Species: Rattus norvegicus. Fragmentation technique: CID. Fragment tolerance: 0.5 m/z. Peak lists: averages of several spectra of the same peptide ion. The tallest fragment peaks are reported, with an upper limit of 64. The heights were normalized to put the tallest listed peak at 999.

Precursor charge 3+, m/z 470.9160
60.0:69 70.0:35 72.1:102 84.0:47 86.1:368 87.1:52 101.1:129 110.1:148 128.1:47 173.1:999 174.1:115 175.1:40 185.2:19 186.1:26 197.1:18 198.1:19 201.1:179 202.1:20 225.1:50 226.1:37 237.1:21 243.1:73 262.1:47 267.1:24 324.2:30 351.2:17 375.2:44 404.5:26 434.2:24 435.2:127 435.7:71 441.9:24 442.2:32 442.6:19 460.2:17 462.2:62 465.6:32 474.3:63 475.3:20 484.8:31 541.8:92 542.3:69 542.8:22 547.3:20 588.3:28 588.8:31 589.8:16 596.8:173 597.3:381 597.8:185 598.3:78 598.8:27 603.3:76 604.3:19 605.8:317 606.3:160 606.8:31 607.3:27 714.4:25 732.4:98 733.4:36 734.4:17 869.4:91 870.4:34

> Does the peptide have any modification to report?
None.

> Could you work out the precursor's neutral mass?
M = (m/z − 1.00728) × 3 = 1409.726 Da.

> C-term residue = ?
The residue is arginine (R).

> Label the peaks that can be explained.
262.1 is y2, 375.2 is y3, 474.3 is y4, 603.3 is y5, 732.4 is y6, 869.4 is y7, 435.2 is y7²⁺, 484.8 is y8²⁺, 541.8 is y9²⁺, 605.8 is y10²⁺, 201.1 is b2, 101.1 is b2²⁺, 542.3 is b5, 714.4 is y6-H2O, 596.8 is y10-H2O²⁺, 60.0 is a1, 173.1 is a2, 72.1 is imm(V), 86.1 is imm(L/I), 110.1 is imm(H), 475.3 is y4 iso1, 604.3 is y5 iso1, 733.4 is y6 iso1, 870.4 is y7 iso1

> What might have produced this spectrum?
1) SLQNVHEEVISR [99%]